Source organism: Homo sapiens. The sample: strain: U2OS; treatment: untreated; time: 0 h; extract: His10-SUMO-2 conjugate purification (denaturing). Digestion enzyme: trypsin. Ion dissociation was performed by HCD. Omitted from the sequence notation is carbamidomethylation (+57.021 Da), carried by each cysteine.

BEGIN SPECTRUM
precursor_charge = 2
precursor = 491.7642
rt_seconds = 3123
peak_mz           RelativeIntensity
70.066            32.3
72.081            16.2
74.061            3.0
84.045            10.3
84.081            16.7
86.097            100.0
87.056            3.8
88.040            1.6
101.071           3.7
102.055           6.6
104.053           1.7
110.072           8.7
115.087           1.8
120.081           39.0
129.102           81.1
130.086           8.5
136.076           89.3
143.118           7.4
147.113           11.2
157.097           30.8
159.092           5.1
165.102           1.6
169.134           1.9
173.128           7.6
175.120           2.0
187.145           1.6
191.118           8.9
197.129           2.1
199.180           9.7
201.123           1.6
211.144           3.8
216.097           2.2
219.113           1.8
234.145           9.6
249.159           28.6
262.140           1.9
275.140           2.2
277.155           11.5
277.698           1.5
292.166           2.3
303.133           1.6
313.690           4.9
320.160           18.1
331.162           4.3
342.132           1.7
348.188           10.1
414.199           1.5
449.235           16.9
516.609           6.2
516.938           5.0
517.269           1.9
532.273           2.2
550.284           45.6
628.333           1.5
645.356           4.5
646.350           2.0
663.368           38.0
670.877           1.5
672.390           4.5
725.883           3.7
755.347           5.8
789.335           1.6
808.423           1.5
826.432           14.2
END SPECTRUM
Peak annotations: imm. T at 74.061, imm. K-NH3 at 84.081, imm. L/I at 86.097, imm. N at 87.056, a1 at 129.102, y1-NH3 at 130.086, imm. Y at 136.076, y1 at 147.113, b1 at 157.097, TN internal at 216.097, y2 at 234.145, YL-CO internal at 249.159, YL internal at 277.155, a2 at 292.166, b2 at 320.160, y3-NH3 at 331.162, y3 at 348.188, y4 at 449.235, y5-H2O at 532.273, y5 at 550.284, y6-H2O at 645.356, y6 at 663.368, y7-H2O at 808.423, y7 at 826.432
Candidates, best first:
1) [Carbamyl]-LYLTTNSK [0.99]
Modified residues: carbamylation on the N-terminus | Theoretical neutral mass: 981.5131 Da | Bonds covered: 7 of 7 | Order not fixed by the main ion series: none